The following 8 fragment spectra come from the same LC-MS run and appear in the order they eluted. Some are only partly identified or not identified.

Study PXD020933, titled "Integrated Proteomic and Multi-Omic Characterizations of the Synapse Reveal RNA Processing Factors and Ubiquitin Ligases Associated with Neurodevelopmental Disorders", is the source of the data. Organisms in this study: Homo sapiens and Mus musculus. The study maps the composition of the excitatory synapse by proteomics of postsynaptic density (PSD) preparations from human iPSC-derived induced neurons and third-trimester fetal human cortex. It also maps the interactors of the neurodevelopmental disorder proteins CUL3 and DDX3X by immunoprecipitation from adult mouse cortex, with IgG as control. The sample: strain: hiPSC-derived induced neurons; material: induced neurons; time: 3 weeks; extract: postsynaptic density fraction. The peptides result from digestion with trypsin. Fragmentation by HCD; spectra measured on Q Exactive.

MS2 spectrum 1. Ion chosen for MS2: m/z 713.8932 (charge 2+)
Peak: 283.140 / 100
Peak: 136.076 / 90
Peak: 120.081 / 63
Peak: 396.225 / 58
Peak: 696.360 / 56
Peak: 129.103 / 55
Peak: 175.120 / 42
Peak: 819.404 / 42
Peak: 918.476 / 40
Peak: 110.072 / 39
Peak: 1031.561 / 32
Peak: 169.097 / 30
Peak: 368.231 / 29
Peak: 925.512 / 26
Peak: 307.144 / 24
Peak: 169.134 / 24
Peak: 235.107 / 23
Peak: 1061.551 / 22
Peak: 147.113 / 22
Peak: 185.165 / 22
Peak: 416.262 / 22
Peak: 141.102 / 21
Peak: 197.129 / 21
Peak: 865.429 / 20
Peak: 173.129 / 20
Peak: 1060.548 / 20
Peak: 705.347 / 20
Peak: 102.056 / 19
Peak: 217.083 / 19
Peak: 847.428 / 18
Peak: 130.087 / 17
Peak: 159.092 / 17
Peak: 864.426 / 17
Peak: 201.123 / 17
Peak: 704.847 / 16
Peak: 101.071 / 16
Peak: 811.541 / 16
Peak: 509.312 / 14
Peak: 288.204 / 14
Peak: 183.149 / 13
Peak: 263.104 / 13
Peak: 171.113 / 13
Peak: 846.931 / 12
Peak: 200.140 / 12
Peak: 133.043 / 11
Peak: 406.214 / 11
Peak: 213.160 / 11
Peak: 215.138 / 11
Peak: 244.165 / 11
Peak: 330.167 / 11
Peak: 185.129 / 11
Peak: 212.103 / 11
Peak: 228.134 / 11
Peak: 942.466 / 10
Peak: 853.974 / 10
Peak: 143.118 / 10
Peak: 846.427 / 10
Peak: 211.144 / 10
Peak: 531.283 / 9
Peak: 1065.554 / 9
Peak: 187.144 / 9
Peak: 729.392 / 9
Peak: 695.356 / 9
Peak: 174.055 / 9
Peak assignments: 147.113 [y1], 307.144 [y2], 406.214 [y3], 819.404 [y7], 918.476 [y8], 1031.561 [y9], 169.097 [b2], 283.140 [b3], 396.225 [b4], 509.312 [b5], 129.103 [y1-H2O], 130.087 [y1-NH3], 141.102 [a2], 368.231 [a4], 102.056 [Imm-E], 133.043 [Imm-C(cam)]
ID: (+26.02)-AANILVGENLVC(+57.02)K
Posterior probability: 0.90
Also possible: none

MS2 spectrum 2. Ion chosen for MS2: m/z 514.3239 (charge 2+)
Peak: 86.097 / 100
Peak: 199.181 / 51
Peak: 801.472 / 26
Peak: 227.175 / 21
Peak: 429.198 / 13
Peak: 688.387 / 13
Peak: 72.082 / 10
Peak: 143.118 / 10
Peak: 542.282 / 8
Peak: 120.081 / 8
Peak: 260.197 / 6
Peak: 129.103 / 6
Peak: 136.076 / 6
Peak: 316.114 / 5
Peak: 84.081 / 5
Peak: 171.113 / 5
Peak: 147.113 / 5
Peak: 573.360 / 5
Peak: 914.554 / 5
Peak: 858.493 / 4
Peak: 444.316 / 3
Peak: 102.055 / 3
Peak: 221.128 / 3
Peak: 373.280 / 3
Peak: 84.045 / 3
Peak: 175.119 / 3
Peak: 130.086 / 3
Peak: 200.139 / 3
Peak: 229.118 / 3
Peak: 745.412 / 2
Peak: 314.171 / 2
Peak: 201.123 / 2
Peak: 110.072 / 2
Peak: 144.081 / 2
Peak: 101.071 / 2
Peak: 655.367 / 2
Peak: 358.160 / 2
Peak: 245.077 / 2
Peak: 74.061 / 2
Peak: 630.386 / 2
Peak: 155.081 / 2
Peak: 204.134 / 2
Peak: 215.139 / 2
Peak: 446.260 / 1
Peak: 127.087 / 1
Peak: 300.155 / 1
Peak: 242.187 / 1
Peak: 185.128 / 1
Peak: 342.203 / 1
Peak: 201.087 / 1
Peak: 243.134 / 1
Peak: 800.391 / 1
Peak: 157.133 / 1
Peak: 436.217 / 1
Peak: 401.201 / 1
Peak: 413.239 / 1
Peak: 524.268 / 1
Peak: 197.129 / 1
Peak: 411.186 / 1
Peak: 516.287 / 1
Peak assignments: 147.113 [y1], 260.197 [y2], 373.280 [y3], 171.113 [b1], 300.155 [b2], 429.198 [b3], 542.282 [b4], 655.367 [b5], 129.103 [y1-H2O], 130.086 [y1-NH3], 242.187 [y2-H2O], 411.186 [b3-H2O], 524.268 [b4-H2O], 143.118 [a1], 401.201 [a3], 215.139 [int(EI-CO)], 243.134 [int(EI)], 84.045 [Imm-E-H2O], 84.081 [Imm-K-NH3], 86.097 [Imm-L/I], 102.055 [Imm-E]
ID: (+42.01)-KEEILLIK
Posterior probability: 0.90
Also possible: none
Another precursor seems to contribute: LLIDEAILK, charge 2, m/z 514.32; its peaks: 227.175 [b2], 444.316 [y4], 573.360 [y5], 688.387 [y6], 801.472 [y7], 914.554 [y8]

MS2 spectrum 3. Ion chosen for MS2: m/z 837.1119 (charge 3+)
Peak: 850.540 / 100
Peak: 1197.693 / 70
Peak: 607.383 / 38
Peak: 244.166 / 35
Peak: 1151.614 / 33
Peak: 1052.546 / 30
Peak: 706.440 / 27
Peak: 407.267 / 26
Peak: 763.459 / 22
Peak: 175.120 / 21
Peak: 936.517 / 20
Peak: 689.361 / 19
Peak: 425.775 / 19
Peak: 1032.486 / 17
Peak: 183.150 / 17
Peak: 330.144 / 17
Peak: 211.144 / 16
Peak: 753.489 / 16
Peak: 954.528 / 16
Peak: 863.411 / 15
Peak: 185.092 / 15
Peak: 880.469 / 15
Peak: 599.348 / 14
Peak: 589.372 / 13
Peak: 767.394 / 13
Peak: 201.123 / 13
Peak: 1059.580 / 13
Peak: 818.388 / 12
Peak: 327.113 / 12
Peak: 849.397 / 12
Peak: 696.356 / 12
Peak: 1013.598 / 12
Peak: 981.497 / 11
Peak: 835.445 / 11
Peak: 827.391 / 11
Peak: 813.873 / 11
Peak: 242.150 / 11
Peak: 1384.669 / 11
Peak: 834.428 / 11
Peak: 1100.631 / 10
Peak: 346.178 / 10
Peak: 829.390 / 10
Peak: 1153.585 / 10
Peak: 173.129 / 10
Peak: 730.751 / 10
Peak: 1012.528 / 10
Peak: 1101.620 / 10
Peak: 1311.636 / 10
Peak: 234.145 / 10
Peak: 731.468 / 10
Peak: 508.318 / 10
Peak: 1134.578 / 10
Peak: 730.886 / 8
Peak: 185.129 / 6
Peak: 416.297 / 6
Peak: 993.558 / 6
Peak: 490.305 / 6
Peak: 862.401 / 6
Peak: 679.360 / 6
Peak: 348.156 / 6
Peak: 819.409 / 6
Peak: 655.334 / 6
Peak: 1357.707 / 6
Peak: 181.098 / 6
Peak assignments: 244.166 [y2], 753.489 [y7], 850.540 [y8], 425.775 [y8²⁺], 1013.598 [y9], 1100.631 [y10], 1197.693 [y11], 599.348 [y11²⁺], 1357.707 [y12], 679.360 [y12²⁺], 201.123 [b2], 834.428 [b7], 981.497 [b8], 1052.546 [b9], 1151.614 [b10], 1311.636 [b11], 346.178 [b3-H2O], 1134.578 [b10-NH3], 173.129 [a2], 183.150 [int(PI-CO)], 185.092 [int(PS)], 211.144 [int(PI)], 330.144 [int(EFA-H2O)], 348.156 [int(EFA)], 407.267 [int(PPIV)], 607.383 [int(PPIVTV)]
ID: LSYVNKEFAVC(+57.02)PSYPPIVTVPK with an M+1 precursor
Posterior probability: 0.99
Also possible: none

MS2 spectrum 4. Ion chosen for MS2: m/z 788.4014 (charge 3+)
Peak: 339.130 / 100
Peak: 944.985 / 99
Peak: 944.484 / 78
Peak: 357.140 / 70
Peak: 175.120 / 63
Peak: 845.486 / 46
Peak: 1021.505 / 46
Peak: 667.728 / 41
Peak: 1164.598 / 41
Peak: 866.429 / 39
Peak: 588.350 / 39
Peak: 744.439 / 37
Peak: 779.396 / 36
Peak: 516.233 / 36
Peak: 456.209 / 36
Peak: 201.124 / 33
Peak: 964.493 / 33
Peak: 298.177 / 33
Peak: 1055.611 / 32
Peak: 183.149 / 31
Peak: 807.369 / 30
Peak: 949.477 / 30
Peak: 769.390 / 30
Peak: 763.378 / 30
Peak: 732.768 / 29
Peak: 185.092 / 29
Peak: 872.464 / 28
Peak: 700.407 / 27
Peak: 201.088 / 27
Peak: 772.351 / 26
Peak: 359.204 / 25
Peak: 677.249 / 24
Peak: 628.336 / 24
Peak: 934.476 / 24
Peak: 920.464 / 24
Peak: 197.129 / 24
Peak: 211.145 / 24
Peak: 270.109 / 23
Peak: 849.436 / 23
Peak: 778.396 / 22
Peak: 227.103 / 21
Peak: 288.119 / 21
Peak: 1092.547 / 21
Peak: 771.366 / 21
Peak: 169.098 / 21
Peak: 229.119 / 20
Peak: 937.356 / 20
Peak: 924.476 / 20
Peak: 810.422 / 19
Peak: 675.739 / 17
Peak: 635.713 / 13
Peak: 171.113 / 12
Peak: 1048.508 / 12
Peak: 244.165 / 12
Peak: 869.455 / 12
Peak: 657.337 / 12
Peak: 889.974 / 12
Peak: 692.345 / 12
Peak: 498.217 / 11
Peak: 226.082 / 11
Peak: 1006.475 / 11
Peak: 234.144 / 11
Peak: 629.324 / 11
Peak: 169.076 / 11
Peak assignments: 175.120 [y1], 588.350 [y6], 744.439 [y8], 845.486 [y9], 1055.611 [y11], 866.429 [y17²⁺], 229.119 [b2], 516.233 [b5], 629.324 [b6], 498.217 [b5-H2O], 201.124 [a2], 270.109 [int(SEA-H2O)], 288.119 [int(SEA)], 677.249 [int(PETSM(+15.99)D)]
ID: DLSEALPETSM(+15.99)DPITGVGVVASR with an M+3 precursor
Posterior probability: 0.90
Also possible: none

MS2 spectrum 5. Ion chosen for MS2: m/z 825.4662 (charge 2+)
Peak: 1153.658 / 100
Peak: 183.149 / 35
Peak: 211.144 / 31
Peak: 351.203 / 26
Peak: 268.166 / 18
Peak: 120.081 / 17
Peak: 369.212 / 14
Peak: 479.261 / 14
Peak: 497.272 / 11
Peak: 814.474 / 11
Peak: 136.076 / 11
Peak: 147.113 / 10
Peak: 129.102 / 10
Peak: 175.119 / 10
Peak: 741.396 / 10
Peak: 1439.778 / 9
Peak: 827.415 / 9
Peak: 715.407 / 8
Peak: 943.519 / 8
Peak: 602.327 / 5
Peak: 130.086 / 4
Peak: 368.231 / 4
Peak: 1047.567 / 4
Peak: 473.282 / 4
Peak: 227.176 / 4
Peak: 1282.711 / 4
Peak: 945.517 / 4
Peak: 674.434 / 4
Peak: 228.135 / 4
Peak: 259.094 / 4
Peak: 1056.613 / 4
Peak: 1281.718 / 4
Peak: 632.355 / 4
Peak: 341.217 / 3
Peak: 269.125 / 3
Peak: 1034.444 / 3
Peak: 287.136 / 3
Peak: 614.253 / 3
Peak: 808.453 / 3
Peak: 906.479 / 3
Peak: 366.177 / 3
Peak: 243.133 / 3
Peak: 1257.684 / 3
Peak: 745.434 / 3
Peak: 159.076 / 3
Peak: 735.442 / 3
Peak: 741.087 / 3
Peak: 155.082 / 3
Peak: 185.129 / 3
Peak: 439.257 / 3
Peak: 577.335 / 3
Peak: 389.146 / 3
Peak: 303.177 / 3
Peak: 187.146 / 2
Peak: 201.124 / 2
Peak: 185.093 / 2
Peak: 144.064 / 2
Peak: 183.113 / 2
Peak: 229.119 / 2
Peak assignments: 175.119 [y1], 303.177 [y2], 473.282 [y4], 602.327 [y5], 715.407 [y6], 814.474 [y7], 943.519 [y8], 1056.613 [y9], 1153.658 [y10], 577.335 [y10²⁺], 1281.718 [y11], 1439.778 [y13], 211.144 [b2], 268.166 [b3], 369.212 [b4], 497.272 [b5], 632.355 [y11-H2O²⁺], 351.203 [b4-H2O], 479.261 [b5-H2O], 183.149 [a2], 341.217 [a4], 159.076 [int(GT)], 201.124 [int(EV-CO)], 228.135 [int(VQ)], 229.119 [int(EV)], 243.133 [int(LE)], 269.125 [int(GTQ-H2O)], 287.136 [int(GTQ)], 439.257 [int(PLEV)], 1282.711 [y11 13C]
ID: (+26.02)-LAGTQPLEVLEAVQR
Posterior probability: 0.85
Also possible: none of these (confidence 0.15)

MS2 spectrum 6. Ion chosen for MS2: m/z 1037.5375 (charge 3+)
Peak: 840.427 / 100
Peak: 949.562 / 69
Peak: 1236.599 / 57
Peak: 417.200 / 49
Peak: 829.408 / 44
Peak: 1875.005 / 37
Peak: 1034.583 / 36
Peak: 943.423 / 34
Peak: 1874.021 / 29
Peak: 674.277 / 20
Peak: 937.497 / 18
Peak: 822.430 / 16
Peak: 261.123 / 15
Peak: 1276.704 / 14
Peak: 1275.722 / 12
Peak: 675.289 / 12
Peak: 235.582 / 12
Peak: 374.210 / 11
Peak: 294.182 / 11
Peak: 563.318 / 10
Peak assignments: 417.200 [y4], 674.277 [y6], 943.423 [y9], 1236.599 [y12], 840.427 [b8], 937.497 [b9], 1874.021 [b19], 1034.583 [b21²⁺], 822.430 [b8-H2O], 294.182 [int(PPV)], 563.318 [int(PPVPAT)]
ID: RLNDNGGLPPGEGLLGTVLPPVPATPC(+57.02)PTAE with an M+1 precursor
Posterior probability: 0.60
Also possible: none of these (confidence 0.40)

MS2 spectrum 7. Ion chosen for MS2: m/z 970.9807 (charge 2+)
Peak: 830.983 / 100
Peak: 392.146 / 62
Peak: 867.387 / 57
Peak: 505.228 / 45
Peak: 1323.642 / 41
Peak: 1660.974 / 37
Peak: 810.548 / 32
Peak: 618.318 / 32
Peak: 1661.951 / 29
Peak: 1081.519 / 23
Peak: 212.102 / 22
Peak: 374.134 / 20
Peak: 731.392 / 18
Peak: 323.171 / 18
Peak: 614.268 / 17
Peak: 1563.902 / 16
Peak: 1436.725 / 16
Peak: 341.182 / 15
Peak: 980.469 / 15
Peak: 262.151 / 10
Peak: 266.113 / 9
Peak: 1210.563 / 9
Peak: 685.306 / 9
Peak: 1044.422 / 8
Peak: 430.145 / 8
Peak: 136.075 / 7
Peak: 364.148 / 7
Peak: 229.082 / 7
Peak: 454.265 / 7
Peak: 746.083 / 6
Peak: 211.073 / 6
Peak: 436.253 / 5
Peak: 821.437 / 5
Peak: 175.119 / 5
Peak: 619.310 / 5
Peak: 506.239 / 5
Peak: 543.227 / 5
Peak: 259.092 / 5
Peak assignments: 175.119 [y1], 262.151 [y2], 867.387 [y7], 980.469 [y8], 1081.519 [y9], 1210.563 [y10], 1323.642 [y11], 1436.725 [y12], 229.082 [b2], 392.146 [b3], 505.228 [b4], 618.318 [b5], 731.392 [b6], 211.073 [b2-H2O], 374.134 [b3-H2O], 364.148 [a3], 136.075 [Imm-Y]
ID: (+26.02)-DSYLILETLPTEYDSR
Posterior probability: 0.85
Also possible: none of these (confidence 0.15)

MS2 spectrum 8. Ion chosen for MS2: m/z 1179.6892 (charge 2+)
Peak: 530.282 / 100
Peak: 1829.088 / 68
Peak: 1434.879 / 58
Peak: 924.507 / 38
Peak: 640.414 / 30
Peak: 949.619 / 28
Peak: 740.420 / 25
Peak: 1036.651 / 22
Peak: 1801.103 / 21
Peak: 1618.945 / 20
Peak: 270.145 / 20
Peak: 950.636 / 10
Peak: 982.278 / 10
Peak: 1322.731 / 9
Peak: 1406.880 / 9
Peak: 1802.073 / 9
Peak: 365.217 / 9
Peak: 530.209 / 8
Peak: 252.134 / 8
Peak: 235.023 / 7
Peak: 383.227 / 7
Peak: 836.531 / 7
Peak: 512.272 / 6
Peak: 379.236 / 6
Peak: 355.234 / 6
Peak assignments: 530.282 [y5], 740.420 [y7], 924.507 [y9], 1322.731 [y13], 640.414 [b6], 836.531 [b8], 949.619 [b9], 1036.651 [b10], 1434.879 [b14], 1618.945 [b16], 1829.088 [b18], 512.272 [y5-H2O], 1406.880 [a14], 1801.103 [a18], 252.134 [int(PAT-H2O)], 270.145 [int(PAT)], 379.236 [int(PLPA)], 383.227 [int(LPAT)]
ID: RLGSLLPVLSPTSLPSPLPATLE
Posterior probability: 0.90
Also possible: none